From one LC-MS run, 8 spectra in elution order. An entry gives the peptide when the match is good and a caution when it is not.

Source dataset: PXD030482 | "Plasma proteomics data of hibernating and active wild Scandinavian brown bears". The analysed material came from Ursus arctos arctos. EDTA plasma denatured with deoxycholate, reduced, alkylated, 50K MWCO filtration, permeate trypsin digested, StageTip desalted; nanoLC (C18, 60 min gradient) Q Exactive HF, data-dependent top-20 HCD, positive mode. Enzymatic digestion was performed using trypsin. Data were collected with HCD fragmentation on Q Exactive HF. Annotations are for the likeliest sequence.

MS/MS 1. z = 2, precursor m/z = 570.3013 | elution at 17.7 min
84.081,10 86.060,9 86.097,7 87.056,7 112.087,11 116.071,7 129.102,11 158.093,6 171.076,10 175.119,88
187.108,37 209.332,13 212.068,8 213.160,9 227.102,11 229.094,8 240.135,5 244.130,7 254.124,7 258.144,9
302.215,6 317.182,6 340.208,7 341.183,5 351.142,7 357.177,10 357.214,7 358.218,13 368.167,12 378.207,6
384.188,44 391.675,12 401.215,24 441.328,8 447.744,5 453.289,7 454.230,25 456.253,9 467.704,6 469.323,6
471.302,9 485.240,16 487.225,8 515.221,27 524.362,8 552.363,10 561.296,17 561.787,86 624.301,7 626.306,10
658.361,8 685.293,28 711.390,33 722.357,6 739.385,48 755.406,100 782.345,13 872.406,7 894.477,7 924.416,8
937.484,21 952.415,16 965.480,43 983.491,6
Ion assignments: 755.406 -> y7; 175.119 -> y1; 561.787 -> precursor-NH3²⁺; 739.385 -> b7; 384.188 -> y3-NH3; 965.480 -> b9; 711.390 -> a7; 401.215 -> y3; 937.484 -> a9; 561.296 -> precursor-H2O²⁺; 368.167 -> b3-NH3; 112.087 -> imm R-NH3; 227.102 -> int. PE; 626.306 -> b6; 258.144 -> int. SGI; 456.253 -> y8²⁺; 212.068 -> b2-NH3; 229.094 -> b2; 894.477 -> y8-NH3; 86.097 -> imm L/I; 87.056 -> a1; 722.357 -> b7-NH3; 158.093 -> y1-NH3; 378.207 -> y7²⁺; 447.744 -> y8-NH3²⁺; 240.135 -> int. SGI-H2O
Assignment: NNRPSGIPER
Certainty: 99%
Mass error: +3.3 ppm | Matched intensity: 60% | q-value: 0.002 | Neutral mass: 1138.588 Da

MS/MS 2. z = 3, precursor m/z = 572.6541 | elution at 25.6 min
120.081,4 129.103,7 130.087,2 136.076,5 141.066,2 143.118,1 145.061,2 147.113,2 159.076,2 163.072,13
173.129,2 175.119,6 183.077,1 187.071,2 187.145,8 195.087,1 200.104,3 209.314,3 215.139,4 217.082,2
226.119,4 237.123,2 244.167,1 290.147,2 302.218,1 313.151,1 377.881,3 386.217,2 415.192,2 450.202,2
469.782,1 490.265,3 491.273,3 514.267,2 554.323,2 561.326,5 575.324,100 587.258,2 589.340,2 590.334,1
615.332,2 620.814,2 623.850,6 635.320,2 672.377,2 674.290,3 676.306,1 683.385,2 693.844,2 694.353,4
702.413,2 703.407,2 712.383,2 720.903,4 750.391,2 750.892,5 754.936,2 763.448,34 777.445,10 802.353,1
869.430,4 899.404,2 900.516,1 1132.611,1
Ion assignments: 575.324 -> b10²⁺; 163.072 -> y2; 777.445 -> b14²⁺; 187.145 -> int. TL-CO; 623.850 -> b11²⁺; 720.903 -> b13²⁺; 694.353 -> b6-H2O; 215.139 -> int. TL; 491.273 -> b8²⁺; 415.192 -> b3; 145.061 -> y2-H2O; 672.377 -> b12²⁺; 514.267 -> b4; 615.332 -> b11-NH3²⁺; 712.383 -> b13-NH3²⁺; 1132.611 -> b10-NH3
Assignment: REEVPTLRPAPPPISG
Certainty: 99%
Mass error: +2.2 ppm | Matched intensity: 53% | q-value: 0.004 | Neutral mass: 1714.940 Da

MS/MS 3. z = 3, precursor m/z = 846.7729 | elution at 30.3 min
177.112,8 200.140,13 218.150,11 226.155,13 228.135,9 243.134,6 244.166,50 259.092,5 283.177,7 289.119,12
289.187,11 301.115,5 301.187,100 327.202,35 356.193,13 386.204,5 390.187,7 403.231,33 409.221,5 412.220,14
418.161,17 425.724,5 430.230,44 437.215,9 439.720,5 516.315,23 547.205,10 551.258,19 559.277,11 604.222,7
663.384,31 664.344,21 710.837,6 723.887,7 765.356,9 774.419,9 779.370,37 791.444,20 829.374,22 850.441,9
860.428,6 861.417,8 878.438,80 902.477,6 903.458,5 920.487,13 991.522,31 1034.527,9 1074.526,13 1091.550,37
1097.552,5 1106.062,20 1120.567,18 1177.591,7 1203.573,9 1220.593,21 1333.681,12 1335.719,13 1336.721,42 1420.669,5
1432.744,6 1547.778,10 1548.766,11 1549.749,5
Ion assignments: 878.438 -> b8; 779.370 -> b7; 991.522 -> b9; 664.344 -> b6; 551.258 -> b5; 1120.567 -> b10; 437.215 -> b4; 850.441 -> a8; 774.419 -> y14²⁺; 861.417 -> b8-NH3; 1177.591 -> b11; 390.187 -> b7²⁺; 860.428 -> b8-H2O; 710.837 -> b13²⁺; 1420.669 -> b13; 301.115 -> int. EGN; 409.221 -> a4; 439.720 -> b8²⁺
Assignment: LGEHNIDVLEGNEQFINAAKIIT
Certainty: 90%
Mass error: -6.2 ppm | Matched intensity: 27% | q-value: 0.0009 | Neutral mass: 2537.297 Da

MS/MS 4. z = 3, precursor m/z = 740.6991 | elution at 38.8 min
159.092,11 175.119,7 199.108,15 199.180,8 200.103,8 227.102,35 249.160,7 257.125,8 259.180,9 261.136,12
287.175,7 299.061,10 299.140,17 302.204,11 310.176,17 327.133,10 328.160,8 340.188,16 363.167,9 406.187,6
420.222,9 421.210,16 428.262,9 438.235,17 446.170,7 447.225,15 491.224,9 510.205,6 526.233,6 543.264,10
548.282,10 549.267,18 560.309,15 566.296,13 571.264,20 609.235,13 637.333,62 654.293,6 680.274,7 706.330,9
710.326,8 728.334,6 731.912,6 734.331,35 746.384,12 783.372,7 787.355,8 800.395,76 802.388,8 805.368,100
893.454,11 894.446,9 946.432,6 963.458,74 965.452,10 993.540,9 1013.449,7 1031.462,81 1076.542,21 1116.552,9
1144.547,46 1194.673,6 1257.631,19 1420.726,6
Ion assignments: 805.368 -> b6; 1031.462 -> b8; 800.395 -> y6; 963.458 -> y7; 637.333 -> y5; 1144.547 -> b9; 227.102 -> int. PE; 734.331 -> b5; 1076.542 -> y8; 571.264 -> b4; 1257.631 -> b10; 549.267 -> y4-NH3; 438.235 -> y3; 299.140 -> int. YY-CO; 310.176 -> y2; 340.188 -> int. PEL; 421.210 -> y3-NH3; 199.108 -> int. PE-CO; 566.296 -> y4; 261.136 -> b2; 548.282 -> y4-H2O; 327.133 -> int. YY; 363.167 -> int. YAQ; 420.222 -> y3-H2O; 491.224 -> int. YAQQ; 1116.552 -> a9; 200.103 -> int. AQ; 787.355 -> b6-H2O; 328.160 -> int. AQQ; 257.125 -> int. QQ; 1013.449 -> b8-H2O; 783.372 -> y6-NH3; 406.187 -> b3-H2O; 526.233 -> int. YYAQ; 946.432 -> y7-NH3
Assignment: (+26.02)-HPYFYAPELLYYAQQYK
Certainty: 50%
Neutral mass: 2219.075 Da

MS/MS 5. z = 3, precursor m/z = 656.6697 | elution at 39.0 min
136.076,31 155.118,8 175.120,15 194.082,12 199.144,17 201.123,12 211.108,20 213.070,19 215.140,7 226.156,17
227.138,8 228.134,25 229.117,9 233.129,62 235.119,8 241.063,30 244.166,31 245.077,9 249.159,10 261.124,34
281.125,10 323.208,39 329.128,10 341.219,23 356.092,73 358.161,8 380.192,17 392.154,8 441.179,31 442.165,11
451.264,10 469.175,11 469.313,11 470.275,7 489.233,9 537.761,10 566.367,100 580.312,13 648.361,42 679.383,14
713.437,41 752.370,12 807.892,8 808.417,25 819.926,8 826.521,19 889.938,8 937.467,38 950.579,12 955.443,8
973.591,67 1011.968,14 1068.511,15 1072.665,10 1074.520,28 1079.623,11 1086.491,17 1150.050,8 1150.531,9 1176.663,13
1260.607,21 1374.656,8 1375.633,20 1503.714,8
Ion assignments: 566.367 -> y5; 356.092 -> b3; 973.591 -> y8; 713.437 -> y6; 323.208 -> int. PPK; 441.179 -> a4; 244.166 -> y2; 241.063 -> b2; 213.070 -> a2; 826.521 -> y7; 226.156 -> y2-H2O; 469.175 -> b4; 469.313 -> y4; 1072.665 -> y9; 358.161 -> int. DLE; 227.138 -> y2-NH3; 470.275 -> int. FPPK
Assignment: C(+39.99)PDLEGGPSVFIFPPKPK
Certainty: 75%
Neutral mass: 1966.987 Da

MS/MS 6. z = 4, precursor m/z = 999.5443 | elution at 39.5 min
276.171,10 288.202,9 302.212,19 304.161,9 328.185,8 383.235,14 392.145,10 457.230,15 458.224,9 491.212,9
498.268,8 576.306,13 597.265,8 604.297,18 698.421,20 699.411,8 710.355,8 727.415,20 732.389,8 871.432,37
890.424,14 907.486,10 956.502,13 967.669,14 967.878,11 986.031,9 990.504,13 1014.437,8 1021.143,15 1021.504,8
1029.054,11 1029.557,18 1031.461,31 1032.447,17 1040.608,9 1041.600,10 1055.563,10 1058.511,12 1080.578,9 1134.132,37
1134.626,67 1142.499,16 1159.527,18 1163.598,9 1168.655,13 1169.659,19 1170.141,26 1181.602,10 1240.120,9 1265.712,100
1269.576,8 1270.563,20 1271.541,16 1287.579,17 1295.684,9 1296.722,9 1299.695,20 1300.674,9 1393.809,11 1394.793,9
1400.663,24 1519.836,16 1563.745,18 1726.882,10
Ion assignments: 1134.626 -> y20²⁺ isotope; 1134.132 -> y20²⁺; 727.415 -> b7; 1169.659 -> y21²⁺; 1029.557 -> y18²⁺ isotope; 1519.836 -> y13-H2O; 1168.655 -> y10; 1029.054 -> y18²⁺; 907.486 -> y15²⁺; 1040.608 -> y9; 1163.598 -> b13-H2O; 458.224 -> b5; 1296.722 -> y11; 1080.578 -> b12; 699.411 -> a7
Assignment: ESAAVLRPGAGATLTC(+57.02)VAPLSGVEFQLQQGEKELLVPR isolated at M+3
Certainty: 85%
Matched intensity: 26% | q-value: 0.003 | Neutral mass: 3994.148 Da (M+3 peak)

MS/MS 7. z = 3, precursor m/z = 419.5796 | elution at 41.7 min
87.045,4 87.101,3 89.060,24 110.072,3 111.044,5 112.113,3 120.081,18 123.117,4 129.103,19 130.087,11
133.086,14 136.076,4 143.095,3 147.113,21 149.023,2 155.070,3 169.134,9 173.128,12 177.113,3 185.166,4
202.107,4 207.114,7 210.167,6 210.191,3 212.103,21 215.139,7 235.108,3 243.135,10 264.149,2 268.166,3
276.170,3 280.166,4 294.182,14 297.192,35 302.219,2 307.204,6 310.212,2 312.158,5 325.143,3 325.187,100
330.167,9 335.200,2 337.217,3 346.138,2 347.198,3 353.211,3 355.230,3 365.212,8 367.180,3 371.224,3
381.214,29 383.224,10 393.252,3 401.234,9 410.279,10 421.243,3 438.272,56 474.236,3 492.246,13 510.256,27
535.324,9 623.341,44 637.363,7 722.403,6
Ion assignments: 325.187 -> b3; 438.272 -> b4; 623.341 -> y5; 297.192 -> a3; 381.214 -> y3; 510.256 -> y4; 147.113 -> y1; 212.103 -> b2; 129.103 -> y1-H2O; 120.081 -> imm F; 294.182 -> y2; 492.246 -> y4-H2O; 130.087 -> y1-NH3; 243.135 -> int. LE; 410.279 -> a4; 535.324 -> b5; 401.234 -> y7-H2O²⁺; 330.167 -> int. LES; 215.139 -> int. LE-CO; 207.114 -> int. SF-CO; 722.403 -> y6; 312.158 -> int. LES-H2O; 421.243 -> b4-NH3; 276.170 -> y2-H2O; 235.108 -> int. SF; 310.212 -> int. LPV
Assignment: (+26.02)-QGLLPVLESFK
Certainty: 90%
Mass error: -0.5 ppm | Matched intensity: 73% | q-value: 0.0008 | Neutral mass: 1255.717 Da

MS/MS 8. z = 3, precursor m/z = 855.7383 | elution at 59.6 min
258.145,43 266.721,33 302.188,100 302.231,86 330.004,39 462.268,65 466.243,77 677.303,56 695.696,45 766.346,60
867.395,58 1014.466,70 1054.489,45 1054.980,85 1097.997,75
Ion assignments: 466.243 -> y4; 1097.997 -> y19²⁺; 1014.466 -> y9; 766.346 -> y7; 867.395 -> y8; 677.303 -> b12²⁺; 1054.489 -> y18²⁺; 258.145 -> b3
Assignment: SLGISPFHEYAEVVFTANDSGFR with a sodium ion in place of a proton (+21.982 Da) (unlocalised)
Certainty: 40%
Neutral mass: 2564.193 Da